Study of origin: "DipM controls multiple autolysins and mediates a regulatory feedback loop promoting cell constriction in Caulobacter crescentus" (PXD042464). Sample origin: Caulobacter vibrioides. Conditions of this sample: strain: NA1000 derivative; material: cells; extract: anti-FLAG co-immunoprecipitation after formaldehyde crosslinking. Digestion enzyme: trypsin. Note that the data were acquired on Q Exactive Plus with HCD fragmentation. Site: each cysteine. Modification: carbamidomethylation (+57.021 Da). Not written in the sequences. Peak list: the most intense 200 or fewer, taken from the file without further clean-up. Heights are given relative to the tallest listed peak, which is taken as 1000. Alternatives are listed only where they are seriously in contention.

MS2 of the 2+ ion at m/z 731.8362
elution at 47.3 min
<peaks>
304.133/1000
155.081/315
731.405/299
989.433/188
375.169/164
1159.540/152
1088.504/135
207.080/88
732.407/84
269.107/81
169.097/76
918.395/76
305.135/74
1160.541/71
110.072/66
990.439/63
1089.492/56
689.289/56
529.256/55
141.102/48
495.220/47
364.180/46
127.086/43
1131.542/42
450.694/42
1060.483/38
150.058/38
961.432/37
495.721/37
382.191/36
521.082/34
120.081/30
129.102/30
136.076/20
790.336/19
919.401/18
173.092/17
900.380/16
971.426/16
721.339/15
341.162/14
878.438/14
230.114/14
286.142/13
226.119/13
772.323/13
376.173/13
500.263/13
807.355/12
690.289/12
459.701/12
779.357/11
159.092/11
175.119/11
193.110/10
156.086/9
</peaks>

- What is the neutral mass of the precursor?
  Neutral mass: 1461.658 Da; formula: (m/z − 1.00728) × 2.

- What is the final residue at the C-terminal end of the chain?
  Methionine, symbol M.

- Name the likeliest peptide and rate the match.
  1. HMLFCTQAVAPGM (confidence 0.99)

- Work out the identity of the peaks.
  immonium H: 110.07
immonium F: 120.08
internal-PG-CO: 127.09
internal-AP-CO: 141.10
y1: 150.06
internal-PG: 155.08
internal-PG iso1: 156.09
internal-AP: 169.10
y2: 207.08
internal-APG: 226.12
internal-TQ: 230.11
b2: 269.11
y3: 304.13
y3 iso1: 305.14
b3-H2O: 364.18
y4: 375.17
y4 iso1: 376.17
b3: 382.19
b7-H2O^2+: 450.69
b7^2+: 459.70
b8^2+: 495.22
b8^2+ iso1: 495.72
b4: 529.26
b5: 689.29
b5 iso1: 690.29
b6-H2O: 772.32
b6: 790.34
b7-H2O: 900.38
b7: 918.40
b7 iso1: 919.40
a8: 961.43
b8-H2O: 971.43
b8: 989.43
b8 iso1: 990.44
b9: 1088.50
a10: 1131.54
b10: 1159.54
b10 iso1: 1160.54

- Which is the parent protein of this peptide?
  D-xylose 1-dehydrogenase (xylB, B8H1Z0), residues 118 to 130.

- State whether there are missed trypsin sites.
  Count: 0.

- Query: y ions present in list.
  y1, y2, y3 and y4.